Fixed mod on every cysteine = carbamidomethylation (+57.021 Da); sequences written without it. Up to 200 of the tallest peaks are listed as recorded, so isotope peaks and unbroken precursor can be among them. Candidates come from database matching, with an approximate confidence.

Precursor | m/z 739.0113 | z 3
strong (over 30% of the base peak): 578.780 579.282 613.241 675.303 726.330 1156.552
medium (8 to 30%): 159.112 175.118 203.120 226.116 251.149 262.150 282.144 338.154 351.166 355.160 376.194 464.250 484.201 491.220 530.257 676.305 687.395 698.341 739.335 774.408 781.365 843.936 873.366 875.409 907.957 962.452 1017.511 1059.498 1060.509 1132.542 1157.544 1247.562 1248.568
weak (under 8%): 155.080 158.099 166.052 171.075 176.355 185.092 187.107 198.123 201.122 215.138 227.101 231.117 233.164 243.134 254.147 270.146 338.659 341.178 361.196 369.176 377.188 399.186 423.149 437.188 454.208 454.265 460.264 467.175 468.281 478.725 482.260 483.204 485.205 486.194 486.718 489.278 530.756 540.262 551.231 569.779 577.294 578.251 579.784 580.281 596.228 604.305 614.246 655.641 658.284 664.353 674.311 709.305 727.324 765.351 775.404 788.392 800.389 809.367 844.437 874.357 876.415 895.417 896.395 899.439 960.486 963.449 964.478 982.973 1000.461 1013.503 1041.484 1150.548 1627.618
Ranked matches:
1. SVPQEEEIM[+15.9949]PPSSLPSN[+0.9840]NSR [85%]
2. SVP[+15.9949]QEEEIMPPSSLPSN[+0.9840]NSR [10%]
3. SVPQEEEIM[+15.9949]PPSSLPSNN[+0.9840]SR [5%]
The peaks do not settle the modification site.
Mods: oxidation on M9 and deamidation on N17
Formula: C91H147N25O37S
Monoisotopic mass: 2214.0110 Da
Precursor mass error: +0.5 ppm
Cleavages seen: 12 of 19
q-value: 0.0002
From protein: Fragile X messenger ribonucleoprotein 1 (Fmr1, P35922)
Residues: 325-344
Observed mass: 2214.012 Da
Annotated peaks, assuming the first: {"159.11": "a2", "175.12": "y1", "185.09": "internal PS", "187.11": "b2", "198.12": "internal PQ-CO", "201.12": "internal SL", "215.14": "internal EI-CO", "226.12": "internal PQ", "243.13": "internal EI", "262.15": "y2", "282.14": "internal PPS", "338.15": "y6++", "338.66": "y6++ isotope", "355.16": "internal PQE", "369.18": "internal PPSS", "376.19": "y3", "482.26": "internal PPSSL", "484.20": "internal PQEE", "485.21": "internal PQEE isotope", "491.22": "y4", "530.26": "y10++", "530.76": "y10++ isotope", "569.78": "y11-H2O++", "578.25": "y5", "578.78": "y11++", "579.28": "y11++ isotope", "579.78": "y11++ 2nd isotope", "580.28": "y11++ 3rd isotope", "613.24": "internal PQEEE", "614.25": "internal PQEEE isotope", "658.28": "y6-NH3", "675.30": "y6", "676.31": "y6 isotope", "726.33": "internal PQEEEI", "788.39": "y7", "875.41": "y8", "876.42": "y8 isotope", "962.45": "y9", "963.45": "y9 isotope", "1041.48": "y10-H2O", "1059.50": "y10", "1060.51": "y10 isotope", "1156.55": "y11"}

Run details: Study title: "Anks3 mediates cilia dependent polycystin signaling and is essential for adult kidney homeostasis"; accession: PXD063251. The sample under study is from Mus musculus. Experimental condition: strain: Pkd1 flox/flox; Pax8rtTA; TetOCre; material: primary kidney cell culture; extract: anti-Anks3 immunoprecipitate, 75 kDa gel band. Digestion was done with trypsin. The mass spectrometer was Q Exactive Plus.